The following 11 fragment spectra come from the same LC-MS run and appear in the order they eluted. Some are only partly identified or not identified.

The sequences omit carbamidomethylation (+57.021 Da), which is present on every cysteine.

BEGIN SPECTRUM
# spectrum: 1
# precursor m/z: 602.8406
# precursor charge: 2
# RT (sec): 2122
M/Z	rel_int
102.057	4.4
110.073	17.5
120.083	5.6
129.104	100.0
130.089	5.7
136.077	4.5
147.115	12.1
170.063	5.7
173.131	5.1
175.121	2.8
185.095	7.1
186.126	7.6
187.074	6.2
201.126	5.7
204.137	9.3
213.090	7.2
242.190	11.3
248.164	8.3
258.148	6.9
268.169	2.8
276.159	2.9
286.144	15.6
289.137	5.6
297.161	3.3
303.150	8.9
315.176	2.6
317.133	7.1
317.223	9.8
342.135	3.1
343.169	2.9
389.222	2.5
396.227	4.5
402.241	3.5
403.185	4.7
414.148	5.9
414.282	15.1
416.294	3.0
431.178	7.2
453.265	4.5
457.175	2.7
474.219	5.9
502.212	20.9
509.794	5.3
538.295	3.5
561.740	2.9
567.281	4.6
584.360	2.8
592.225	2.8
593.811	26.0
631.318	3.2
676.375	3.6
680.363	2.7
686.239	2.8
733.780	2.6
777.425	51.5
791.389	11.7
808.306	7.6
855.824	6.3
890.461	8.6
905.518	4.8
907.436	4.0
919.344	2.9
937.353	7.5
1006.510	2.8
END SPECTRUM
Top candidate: ADLKPLYQEK, almost certain
Fragment assignments: 147.115 y1+ | 276.159 y2+ | 567.281 y4+ | 680.363 y5+ | 777.425 y6+ | 905.518 y7+ | 453.265 y7++ | 187.074 b2+ | 129.104 y1-H2O+ | 130.089 y1-NH3+ | 258.148 y2-H2O+ | 631.318 internal PLYQE | 102.057 immonium E | 136.077 immonium Y

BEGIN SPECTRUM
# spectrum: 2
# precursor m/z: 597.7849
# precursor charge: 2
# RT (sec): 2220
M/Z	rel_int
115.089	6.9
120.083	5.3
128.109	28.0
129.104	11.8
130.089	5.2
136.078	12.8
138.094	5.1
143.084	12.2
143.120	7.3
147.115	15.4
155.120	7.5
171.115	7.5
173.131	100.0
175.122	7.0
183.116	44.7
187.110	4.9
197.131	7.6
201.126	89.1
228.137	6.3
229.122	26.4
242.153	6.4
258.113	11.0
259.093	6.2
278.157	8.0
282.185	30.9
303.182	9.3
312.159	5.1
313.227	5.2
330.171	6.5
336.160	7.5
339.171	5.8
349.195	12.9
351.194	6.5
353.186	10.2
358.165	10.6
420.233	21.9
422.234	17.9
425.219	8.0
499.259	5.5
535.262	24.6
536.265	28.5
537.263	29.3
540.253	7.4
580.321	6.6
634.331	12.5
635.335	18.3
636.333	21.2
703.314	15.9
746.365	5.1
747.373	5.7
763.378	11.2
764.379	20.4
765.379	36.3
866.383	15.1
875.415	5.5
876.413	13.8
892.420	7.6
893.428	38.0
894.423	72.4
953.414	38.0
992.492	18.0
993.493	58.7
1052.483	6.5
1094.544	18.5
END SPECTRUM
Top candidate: AAVSYYDSYR, highly likely
Fragment assignments: 175.122 y1+ | 425.219 y3+ | 540.253 y4+ | 703.314 y5+ | 866.383 y6+ | 953.414 y7+ | 1052.483 y8+ | 143.084 b2+ | 242.153 b3+ | 115.089 a2+ | 136.078 immonium Y

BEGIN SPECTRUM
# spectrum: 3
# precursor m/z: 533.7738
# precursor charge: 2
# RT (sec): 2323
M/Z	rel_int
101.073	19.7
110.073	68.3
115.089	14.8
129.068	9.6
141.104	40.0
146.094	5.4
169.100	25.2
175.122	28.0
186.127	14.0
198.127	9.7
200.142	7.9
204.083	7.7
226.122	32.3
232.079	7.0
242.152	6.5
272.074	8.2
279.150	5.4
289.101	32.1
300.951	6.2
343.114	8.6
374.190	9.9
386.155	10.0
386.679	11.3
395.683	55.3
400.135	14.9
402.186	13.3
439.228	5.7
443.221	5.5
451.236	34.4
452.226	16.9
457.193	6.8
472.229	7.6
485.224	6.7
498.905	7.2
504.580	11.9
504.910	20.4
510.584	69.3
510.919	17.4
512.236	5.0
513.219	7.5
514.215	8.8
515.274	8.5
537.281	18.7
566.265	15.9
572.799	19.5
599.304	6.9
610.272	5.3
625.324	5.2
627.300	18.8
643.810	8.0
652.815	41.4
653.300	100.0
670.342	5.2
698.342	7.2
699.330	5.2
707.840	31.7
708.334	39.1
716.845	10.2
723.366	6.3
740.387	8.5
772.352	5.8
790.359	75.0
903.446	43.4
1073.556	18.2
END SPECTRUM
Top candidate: NVEAYLDNK as its M+1 isotope, less likely
Fragment assignments: 723.366 y6+ | 186.127 a2+

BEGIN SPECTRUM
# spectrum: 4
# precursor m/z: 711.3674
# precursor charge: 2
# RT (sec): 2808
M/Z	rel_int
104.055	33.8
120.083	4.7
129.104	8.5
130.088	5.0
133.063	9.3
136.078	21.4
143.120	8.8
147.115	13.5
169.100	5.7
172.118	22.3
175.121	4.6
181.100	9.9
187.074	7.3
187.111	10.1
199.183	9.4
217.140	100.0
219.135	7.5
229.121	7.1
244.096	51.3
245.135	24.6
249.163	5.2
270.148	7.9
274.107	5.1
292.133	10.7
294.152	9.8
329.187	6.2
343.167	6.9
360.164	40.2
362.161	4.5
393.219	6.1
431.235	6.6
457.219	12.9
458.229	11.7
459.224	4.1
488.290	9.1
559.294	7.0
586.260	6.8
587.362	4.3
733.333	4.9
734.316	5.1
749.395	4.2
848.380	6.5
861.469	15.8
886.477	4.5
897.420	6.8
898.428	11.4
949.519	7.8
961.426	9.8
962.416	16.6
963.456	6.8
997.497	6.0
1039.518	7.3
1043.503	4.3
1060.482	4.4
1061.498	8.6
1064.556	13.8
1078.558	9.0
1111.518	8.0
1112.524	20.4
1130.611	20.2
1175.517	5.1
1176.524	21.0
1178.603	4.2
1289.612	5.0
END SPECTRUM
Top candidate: DAGITNDFVGGQVK as its M+1 isotope, highly likely
Fragment assignments: 147.115 y1+ | 488.290 y5+ | 587.362 y6+ | 1064.556 y10+ | 187.074 b2+ | 244.096 b3+ | 458.229 b5+ | 129.104 y1-H2O+ | 130.088 y1-NH3+ | 120.083 immonium F

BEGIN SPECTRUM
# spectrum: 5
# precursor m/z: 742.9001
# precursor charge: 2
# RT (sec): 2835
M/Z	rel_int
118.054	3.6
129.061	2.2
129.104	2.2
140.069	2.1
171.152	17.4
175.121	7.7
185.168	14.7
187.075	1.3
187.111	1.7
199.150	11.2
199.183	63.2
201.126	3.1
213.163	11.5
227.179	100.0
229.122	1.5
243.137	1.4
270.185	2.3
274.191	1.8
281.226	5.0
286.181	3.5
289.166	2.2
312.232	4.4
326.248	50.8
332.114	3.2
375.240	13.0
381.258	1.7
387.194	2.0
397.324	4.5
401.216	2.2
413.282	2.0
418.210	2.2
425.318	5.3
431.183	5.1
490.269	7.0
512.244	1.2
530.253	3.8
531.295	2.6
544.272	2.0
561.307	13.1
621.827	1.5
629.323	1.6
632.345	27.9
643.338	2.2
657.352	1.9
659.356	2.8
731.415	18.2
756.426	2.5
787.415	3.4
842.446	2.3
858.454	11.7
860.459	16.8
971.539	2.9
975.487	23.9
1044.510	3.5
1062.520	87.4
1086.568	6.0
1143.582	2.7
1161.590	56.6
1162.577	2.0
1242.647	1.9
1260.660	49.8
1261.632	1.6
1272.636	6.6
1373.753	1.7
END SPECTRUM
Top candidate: LVGEN[+0.9840]IAQQLENR, highly likely
Fragment assignments: 175.121 y1+ | 289.166 y2+ | 418.210 y3+ | 531.295 y4+ | 659.356 y5+ | 787.415 y6+ | 858.454 y7+ | 971.539 y8+ | 1086.568 y9+ | 1272.636 y11+ | 213.163 b2+ | 270.185 b3+ | 185.168 a2+

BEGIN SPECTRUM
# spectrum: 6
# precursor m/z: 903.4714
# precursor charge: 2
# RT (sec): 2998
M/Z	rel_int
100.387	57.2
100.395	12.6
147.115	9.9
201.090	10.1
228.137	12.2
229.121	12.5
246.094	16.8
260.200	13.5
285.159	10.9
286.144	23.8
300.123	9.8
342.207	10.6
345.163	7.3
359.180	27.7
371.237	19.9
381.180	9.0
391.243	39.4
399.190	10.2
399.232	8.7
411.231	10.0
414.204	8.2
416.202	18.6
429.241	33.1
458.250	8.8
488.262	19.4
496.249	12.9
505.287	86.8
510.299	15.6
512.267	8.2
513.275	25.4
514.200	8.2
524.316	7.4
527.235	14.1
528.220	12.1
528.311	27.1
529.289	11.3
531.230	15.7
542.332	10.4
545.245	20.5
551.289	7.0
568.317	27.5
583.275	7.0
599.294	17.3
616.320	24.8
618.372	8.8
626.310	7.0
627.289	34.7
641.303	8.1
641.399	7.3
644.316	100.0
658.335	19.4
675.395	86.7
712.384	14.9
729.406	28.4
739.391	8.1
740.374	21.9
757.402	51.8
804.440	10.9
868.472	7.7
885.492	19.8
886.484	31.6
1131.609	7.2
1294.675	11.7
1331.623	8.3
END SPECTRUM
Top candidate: PDSVIYADGEELKEIK, about even
Fragment assignments: 147.115 y1+ | 260.200 y2+ | 1131.609 y10+ | 1294.675 y11+ | 300.123 b3+ | 399.190 b4+ | 512.267 b5+ | 371.237 y3-H2O+ | 381.180 b4-H2O+

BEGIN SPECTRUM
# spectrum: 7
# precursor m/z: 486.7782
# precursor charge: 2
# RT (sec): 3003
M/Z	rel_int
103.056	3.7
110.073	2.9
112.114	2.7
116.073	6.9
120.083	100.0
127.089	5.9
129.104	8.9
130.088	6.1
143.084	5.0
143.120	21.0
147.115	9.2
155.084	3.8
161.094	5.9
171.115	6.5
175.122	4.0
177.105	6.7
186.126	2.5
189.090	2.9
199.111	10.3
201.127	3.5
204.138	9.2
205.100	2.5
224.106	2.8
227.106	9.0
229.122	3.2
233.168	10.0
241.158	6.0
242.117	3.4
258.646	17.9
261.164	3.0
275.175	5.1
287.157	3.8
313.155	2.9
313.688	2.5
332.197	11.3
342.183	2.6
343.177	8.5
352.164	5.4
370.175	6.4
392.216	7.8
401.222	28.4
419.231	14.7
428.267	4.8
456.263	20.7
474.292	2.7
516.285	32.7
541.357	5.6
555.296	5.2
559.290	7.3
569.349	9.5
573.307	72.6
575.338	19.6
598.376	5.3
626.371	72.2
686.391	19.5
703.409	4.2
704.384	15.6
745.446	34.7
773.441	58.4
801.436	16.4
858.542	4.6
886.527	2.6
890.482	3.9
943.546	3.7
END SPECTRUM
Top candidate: GLPETWLR as its M+1 isotope, almost certain
Fragment assignments: 175.122 y1+ | 474.292 y3+ | 575.338 y4+ | 704.384 y5+ | 801.436 y6+ | 401.222 y6++ | 171.115 b2+ | 392.216 y6-H2O++ | 143.120 a2+

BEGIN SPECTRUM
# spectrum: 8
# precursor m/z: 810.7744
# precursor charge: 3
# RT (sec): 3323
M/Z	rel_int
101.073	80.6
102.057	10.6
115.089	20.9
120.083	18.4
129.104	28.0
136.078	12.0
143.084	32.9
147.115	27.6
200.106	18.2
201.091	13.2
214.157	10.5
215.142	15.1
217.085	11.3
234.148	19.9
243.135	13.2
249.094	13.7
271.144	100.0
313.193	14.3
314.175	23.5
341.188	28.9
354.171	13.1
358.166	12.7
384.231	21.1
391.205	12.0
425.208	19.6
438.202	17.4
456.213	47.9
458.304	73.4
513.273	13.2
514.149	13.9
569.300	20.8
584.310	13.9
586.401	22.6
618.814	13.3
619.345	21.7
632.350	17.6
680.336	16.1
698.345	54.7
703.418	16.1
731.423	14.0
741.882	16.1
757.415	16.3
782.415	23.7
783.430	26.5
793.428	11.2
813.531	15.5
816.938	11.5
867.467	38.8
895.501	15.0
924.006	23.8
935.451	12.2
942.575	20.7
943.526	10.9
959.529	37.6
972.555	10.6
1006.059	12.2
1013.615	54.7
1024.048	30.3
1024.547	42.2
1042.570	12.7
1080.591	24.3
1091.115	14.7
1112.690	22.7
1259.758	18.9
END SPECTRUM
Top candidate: AAQLEALTDEEFVAENIKPTIK, almost certain
Fragment assignments: 147.115 y1+ | 458.304 y4+ | 586.401 y5+ | 813.531 y7+ | 942.575 y8+ | 1013.615 y9+ | 1112.690 y10+ | 1259.758 y11+ | 816.938 y14++ | 867.467 y15++ | 924.006 y16++ | 959.529 y17++ | 1024.048 y18++ | 1080.591 y19++ | 143.084 b2+ | 271.144 b3+ | 384.231 b4+ | 513.273 b5+ | 584.310 b6+ | 129.104 y1-H2O+ | 115.089 a2+ | 200.106 internal AQ | 201.091 internal EA | 215.142 internal LT | 217.085 internal TD | 243.135 internal LE | 313.193 internal AQL | 314.175 internal LEA | 101.073 immonium Q | 102.057 immonium E | 120.083 immonium F | 1024.547 y18++ iso1

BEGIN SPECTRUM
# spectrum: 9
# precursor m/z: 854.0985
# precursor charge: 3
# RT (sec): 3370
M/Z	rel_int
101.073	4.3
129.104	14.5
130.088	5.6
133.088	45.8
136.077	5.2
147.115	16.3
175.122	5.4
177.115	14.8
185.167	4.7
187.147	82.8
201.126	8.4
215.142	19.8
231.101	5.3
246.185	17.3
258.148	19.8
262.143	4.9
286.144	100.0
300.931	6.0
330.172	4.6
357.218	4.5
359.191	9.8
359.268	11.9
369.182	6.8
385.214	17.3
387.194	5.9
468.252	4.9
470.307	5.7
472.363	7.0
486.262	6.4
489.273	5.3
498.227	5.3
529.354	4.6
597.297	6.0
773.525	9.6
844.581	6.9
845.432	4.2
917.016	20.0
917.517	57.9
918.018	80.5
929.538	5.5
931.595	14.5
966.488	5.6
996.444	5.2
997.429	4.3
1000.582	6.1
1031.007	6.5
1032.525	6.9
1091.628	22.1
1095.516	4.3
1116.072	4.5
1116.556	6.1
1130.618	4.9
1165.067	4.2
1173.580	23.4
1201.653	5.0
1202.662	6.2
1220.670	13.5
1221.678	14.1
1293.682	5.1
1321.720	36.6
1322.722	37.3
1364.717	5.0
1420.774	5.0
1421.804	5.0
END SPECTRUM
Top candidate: TIN[+0.9840]GLEEISSGHLLVNDYDLNDK, highly likely
Fragment assignments: 147.115 y1+ | 262.143 y2+ | 489.273 y4+ | 996.444 y8+ | 1095.516 y9+ | 966.488 y17++ | 1031.007 y18++ | 1116.072 y20++ | 1173.580 y21++ | 215.142 b2+ | 330.172 b3+ | 387.194 b4+ | 129.104 y1-H2O+ | 130.088 y1-NH3+ | 1165.067 y21-NH3++ | 369.182 b4-H2O+ | 187.147 a2+ | 286.144 internal IN[+0.9840]G | 136.077 immonium Y

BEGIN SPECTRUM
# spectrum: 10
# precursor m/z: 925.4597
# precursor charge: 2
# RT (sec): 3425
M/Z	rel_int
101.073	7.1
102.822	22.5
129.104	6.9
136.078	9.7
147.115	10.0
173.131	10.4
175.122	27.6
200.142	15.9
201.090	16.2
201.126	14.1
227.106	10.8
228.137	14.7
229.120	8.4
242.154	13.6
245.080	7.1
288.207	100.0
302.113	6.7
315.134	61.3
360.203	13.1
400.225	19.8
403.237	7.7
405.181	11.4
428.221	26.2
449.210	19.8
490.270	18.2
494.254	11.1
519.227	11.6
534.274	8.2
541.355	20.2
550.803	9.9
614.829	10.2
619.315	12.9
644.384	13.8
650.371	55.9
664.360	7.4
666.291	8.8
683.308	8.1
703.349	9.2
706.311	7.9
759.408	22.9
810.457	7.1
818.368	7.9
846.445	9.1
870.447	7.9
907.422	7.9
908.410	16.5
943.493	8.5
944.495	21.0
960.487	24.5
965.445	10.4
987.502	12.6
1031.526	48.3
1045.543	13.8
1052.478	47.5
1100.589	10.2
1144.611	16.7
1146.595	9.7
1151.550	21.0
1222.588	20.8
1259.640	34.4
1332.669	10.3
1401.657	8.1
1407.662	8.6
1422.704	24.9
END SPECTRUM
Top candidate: AENLYDIANNLESN[+0.9840]LR, almost certain
Fragment assignments: 175.122 y1+ | 288.207 y2+ | 403.237 y3+ | 490.270 y4+ | 619.315 y5+ | 846.445 y7+ | 960.487 y8+ | 1031.526 y9+ | 1144.611 y10+ | 1259.640 y11+ | 1422.704 y12+ | 201.090 b2+ | 315.134 b3+ | 428.221 b4+ | 706.311 b6+ | 703.349 y12-NH3++ | 400.225 a4+ | 200.142 internal NL-CO | 201.126 internal DI-CO | 228.137 internal NL | 229.120 internal DI | 136.078 immonium Y

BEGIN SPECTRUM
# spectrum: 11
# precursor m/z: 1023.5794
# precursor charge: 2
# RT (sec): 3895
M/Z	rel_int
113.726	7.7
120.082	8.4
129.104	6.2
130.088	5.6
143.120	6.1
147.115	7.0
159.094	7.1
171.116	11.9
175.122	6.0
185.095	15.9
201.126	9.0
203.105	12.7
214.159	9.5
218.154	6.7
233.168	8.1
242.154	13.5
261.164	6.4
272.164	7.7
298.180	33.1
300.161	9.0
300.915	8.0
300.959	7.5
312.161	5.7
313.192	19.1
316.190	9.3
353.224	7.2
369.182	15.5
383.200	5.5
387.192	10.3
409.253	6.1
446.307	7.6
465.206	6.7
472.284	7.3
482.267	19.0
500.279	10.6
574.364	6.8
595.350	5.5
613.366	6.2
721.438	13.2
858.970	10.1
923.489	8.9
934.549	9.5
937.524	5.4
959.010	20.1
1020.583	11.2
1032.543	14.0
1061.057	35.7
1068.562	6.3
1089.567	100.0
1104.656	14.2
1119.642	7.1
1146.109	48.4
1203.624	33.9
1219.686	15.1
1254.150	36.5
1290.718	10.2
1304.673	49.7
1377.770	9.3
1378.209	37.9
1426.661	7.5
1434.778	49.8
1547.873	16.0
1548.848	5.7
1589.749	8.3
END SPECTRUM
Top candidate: QLAISDANLVAM[+15.9949]QIMLVAK as its M+1 isotope, less likely; alternatively QLAISDANLVAMQIM[+15.9949]LVAK as its M+1 isotope, less likely
Fragment assignments under the best match: 147.115 y1+ | 218.154 y2+ | 1020.583 y9+ | 1119.642 y10+ | 242.154 b2+ | 313.192 b3+ | 129.104 y1-H2O+ | 130.088 y1-NH3+ | 201.126 y2-NH3+ | 409.253 b4-NH3+ | 214.159 a2+

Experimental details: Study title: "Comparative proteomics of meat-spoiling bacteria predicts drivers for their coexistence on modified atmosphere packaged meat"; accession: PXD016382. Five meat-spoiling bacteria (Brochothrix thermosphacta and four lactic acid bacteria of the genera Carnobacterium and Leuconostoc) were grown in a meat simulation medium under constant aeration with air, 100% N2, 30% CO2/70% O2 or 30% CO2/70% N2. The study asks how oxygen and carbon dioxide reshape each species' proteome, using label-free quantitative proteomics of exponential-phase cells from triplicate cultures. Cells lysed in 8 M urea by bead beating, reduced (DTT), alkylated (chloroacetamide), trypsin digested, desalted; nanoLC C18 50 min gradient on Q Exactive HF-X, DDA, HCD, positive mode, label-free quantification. The sample: material: bacterial cells; medium: meat simulation medium; time: exponential growth phase. The protease here was trypsin. The mass spectrometer used was Q Exactive HF-X, with HCD as the fragmentation method.